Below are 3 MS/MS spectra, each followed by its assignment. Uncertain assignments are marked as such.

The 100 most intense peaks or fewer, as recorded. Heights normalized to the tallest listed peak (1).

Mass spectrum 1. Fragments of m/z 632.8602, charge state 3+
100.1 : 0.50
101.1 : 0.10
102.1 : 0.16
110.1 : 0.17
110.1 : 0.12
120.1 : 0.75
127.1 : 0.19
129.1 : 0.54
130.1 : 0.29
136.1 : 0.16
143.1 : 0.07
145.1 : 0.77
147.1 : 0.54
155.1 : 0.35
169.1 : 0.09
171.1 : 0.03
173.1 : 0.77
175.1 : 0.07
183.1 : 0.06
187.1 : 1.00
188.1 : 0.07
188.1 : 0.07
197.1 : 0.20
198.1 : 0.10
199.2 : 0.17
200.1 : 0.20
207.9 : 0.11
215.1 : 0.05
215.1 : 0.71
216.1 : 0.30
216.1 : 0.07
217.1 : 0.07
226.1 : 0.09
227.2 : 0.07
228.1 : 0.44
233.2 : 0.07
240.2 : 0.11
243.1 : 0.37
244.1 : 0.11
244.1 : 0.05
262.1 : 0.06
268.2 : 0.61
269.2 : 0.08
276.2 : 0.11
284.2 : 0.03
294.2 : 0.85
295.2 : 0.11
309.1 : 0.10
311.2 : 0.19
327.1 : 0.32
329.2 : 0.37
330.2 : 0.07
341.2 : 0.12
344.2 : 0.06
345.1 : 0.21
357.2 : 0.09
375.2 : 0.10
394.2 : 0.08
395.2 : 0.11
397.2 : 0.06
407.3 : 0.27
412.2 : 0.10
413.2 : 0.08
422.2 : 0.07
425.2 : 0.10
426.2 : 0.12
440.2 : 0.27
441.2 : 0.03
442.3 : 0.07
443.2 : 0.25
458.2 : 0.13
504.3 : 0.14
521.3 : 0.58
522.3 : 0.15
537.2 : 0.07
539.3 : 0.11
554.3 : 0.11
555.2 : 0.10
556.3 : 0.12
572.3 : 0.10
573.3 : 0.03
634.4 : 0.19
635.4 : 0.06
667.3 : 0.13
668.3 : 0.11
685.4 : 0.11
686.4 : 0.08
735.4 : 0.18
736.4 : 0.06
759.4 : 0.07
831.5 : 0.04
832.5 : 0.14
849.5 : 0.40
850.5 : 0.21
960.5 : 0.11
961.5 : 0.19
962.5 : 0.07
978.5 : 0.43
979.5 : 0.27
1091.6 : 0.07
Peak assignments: no assignments
Interpretation: unassigned

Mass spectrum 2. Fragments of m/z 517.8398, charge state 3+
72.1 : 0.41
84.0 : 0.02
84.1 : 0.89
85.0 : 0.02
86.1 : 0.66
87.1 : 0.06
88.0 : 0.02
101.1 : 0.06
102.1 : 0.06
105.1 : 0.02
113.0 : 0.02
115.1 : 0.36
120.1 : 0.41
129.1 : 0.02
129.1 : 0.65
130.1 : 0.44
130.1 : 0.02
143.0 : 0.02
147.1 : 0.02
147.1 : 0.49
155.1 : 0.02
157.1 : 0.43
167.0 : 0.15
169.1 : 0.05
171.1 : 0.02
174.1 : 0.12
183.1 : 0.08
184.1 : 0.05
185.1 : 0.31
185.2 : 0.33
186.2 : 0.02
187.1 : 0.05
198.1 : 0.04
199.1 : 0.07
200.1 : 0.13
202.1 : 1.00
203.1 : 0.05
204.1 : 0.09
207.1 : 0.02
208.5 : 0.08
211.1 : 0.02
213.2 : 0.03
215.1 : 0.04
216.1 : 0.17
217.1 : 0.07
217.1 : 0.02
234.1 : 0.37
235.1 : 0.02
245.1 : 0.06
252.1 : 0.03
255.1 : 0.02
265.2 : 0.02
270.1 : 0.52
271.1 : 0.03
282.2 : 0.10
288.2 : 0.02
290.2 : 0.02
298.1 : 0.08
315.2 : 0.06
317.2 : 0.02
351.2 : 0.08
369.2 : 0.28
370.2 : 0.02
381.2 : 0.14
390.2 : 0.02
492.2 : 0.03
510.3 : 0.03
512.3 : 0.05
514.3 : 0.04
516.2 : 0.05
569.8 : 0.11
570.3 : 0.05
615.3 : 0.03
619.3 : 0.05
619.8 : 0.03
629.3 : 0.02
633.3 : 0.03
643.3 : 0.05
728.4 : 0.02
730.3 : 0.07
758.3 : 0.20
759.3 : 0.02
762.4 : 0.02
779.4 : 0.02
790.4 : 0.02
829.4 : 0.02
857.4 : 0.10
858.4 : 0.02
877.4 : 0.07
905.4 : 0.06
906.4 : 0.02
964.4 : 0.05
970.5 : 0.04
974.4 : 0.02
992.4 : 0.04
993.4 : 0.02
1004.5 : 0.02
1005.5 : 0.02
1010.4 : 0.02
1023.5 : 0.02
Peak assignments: no assignments
Interpretation: unassigned

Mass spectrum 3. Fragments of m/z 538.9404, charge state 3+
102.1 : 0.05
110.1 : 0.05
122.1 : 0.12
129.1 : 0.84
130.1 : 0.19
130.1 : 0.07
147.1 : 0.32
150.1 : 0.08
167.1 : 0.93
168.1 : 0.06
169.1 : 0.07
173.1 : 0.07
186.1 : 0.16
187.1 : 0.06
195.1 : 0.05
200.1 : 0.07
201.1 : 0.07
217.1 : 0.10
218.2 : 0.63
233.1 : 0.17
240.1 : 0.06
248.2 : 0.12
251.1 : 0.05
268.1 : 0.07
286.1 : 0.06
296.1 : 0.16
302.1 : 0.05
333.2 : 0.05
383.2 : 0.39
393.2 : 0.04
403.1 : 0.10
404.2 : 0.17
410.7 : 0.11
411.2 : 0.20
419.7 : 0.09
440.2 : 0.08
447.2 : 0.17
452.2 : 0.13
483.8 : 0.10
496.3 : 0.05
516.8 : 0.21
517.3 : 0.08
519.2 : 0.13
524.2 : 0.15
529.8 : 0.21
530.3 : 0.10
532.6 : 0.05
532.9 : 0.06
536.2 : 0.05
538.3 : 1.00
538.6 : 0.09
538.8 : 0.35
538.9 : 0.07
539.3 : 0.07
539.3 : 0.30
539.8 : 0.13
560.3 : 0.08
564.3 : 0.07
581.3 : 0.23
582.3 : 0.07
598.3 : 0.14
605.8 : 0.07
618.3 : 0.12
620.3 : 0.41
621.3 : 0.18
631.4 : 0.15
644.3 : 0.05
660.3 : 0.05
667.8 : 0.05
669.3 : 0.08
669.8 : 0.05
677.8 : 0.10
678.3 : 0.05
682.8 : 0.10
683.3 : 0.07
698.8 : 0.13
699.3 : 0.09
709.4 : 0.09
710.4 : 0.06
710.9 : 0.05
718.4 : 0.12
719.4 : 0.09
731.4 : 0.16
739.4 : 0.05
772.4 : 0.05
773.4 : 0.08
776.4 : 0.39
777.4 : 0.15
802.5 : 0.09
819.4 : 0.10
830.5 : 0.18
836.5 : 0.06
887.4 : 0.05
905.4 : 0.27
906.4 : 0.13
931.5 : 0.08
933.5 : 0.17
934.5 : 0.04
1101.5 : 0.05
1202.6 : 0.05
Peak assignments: no assignments
Interpretation: unknown

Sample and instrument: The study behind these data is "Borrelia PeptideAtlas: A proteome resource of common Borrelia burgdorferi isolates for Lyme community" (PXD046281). The sample under study is from Borreliella burgdorferi. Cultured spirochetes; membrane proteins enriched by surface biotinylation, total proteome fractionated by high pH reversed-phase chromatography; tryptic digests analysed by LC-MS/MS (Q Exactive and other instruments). Fragment tolerance: 0.5 m/z.